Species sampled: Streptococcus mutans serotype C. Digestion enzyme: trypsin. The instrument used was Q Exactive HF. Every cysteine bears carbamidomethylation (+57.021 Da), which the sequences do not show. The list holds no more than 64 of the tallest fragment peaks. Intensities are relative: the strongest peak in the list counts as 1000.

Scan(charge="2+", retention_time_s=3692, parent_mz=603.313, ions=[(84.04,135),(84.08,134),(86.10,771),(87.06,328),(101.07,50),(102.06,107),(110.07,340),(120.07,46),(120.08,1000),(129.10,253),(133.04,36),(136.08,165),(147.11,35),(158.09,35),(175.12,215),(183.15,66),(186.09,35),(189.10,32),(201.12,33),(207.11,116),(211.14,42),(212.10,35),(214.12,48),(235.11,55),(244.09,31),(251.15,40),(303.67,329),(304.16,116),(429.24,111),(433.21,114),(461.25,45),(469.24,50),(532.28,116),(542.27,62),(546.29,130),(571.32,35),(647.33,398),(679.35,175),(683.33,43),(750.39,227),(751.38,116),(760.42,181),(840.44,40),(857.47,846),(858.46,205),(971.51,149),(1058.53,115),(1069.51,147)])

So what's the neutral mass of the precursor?
Computed: 1204.611 Da. Method: (m/z − 1.00728) × 2.

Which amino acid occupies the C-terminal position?
Arginine, R.

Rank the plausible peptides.
FSNPLTLEER (prob. 99%)

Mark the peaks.
120.08 [Imm-F], 857.47 [y7+], 86.10 [Imm-L/I], 647.33 [y5+], 87.06 [Imm-N], 175.12 [y1+], 760.42 [y6+], 971.51 [y8+], 84.04 [Imm-E-H2O], 546.29 [y4+], 207.11 [a2+], 304.16 [y2+], 433.21 [y3+], 429.24 [y7++], 102.06 [Imm-E], 183.15 [internal PL-CO], 235.11 [b2+], 211.14 [internal PL], 840.44 [y7-NH3+], 212.10 [internal NP], 158.09 [y1-NH3+]

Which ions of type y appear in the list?
y1, y2, y3, y4, y5, y6, y7 and y8.

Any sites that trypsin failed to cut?
Missed cleavages: none.

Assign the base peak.
m/z 120.08 is due to Imm-F, that is, the immonium ion of phenylalanine.

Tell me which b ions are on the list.
b2.